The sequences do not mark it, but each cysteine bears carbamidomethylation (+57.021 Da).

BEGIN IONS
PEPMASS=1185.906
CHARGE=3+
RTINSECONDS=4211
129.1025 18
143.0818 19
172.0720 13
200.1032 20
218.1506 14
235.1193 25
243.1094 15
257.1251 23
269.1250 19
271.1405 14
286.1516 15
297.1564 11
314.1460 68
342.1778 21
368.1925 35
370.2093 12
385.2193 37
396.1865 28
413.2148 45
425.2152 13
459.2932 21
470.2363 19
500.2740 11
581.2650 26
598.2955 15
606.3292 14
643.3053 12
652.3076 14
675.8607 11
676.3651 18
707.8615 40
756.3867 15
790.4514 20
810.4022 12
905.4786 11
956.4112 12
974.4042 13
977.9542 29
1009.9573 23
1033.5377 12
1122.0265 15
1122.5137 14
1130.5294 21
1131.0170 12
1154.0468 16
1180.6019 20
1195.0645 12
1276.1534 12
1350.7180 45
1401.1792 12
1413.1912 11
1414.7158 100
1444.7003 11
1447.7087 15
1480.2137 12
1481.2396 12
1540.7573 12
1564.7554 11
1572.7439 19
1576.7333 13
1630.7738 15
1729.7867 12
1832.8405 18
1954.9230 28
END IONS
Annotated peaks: y2 (218.15) | y4 (459.29) | y5 (606.33) | y7 (790.45) | y8 (905.48) | y9 (1033.54) | y10 (1180.60) | y12 (1414.72) | y12++ (707.86) | y16 (1832.84) | y18++ (1009.96) | y20++ (1130.53) | b2 (143.08) | b3 (200.10) | b4 (314.15) | b5 (413.21) | b6 (470.24) | b7 (598.30) | y1-H2O (129.10) | y12-CH4SO (1350.72) | y12-CH4SO++ (675.86) | y18-CH4SO (1954.92) | y20-NH3++ (1122.03) | b5-NH3 (396.19) | b7-NH3 (581.27) | b8-NH3 (652.31) | a4 (286.15) | a5 (385.22) | int GN (172.07) | int PH (235.12) | int AGN (243.11) | int QQ (257.13) | int GNV (271.14) | int AGNV (342.18) | int LQQ (370.21) | y12-CH4SO++ isotope (676.37)
Proposed peptide: AAGNVGQASGELLQQIGESDTDPHFQDALM[Oxidation]QLAK
Chance of being right: 0.99
PTMs: oxidation on M30; Formula: C150H239N43O55S; Matched intensity: 69%; Order taken from the database: A8-Q14, Q15-I16, G17-E18, S19-D22, P23-H24, A28-L29, Q31-L32, A33-K34

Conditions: Origin (species): Homo sapiens. The sample: clinical group: histologically normal; time: adult; material: natural killer cells; extract: basic reversed-phase peptide fractionation; method: basic reversed-phase fractionation, LTQ Orbitrap Elite; fraction: 02. Fragmentation used: HCD.